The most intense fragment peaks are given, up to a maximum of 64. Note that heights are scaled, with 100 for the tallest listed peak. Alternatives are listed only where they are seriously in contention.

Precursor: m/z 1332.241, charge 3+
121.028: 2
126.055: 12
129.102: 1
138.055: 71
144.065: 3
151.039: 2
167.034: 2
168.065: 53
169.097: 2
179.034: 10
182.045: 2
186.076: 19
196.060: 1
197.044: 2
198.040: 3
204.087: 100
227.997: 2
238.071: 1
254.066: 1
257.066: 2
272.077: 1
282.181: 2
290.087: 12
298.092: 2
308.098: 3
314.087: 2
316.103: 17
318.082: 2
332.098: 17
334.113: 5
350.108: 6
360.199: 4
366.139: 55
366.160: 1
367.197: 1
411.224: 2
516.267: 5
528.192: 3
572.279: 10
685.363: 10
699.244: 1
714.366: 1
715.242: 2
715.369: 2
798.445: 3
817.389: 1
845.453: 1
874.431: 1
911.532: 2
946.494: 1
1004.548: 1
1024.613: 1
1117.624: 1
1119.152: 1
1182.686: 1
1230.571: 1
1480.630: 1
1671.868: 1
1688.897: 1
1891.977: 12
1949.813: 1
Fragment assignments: y3 (360.199), y5 (572.279), y6 (685.363), y7 (798.445), y8 (911.532), y9 (1024.613), y11 (1182.686), b10 (1004.548), b11 (1117.624), b9-NH3 (874.431), oxonium HexNAc fragment (138.055), oxonium HexNAc fragment (144.065), oxonium HexNAc-2H2O (168.065), oxonium HexNAc-H2O (186.076), oxonium HexNAc (204.087), oxonium HexHexNAc (366.139), oxonium Hex2HexNAc (528.192), Y1++ (946.494), Y0 (1688.897), Y1 (1891.977)
Top candidate: YTGNASALLILPDQGR plus an N-glycan near 2304 Da; its composition is open, taking the precursor as the M+2 isotope peak
ID confidence: fairly high, 90%
Could also be: -
Observed mass: 3993.701 Da

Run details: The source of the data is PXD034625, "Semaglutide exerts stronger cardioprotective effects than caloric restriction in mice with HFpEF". The sample was sourced from Mus musculus. Recorded for this sample: material: blood plasma. The protease used was trypsin. The data were collected using HCD fragmentation.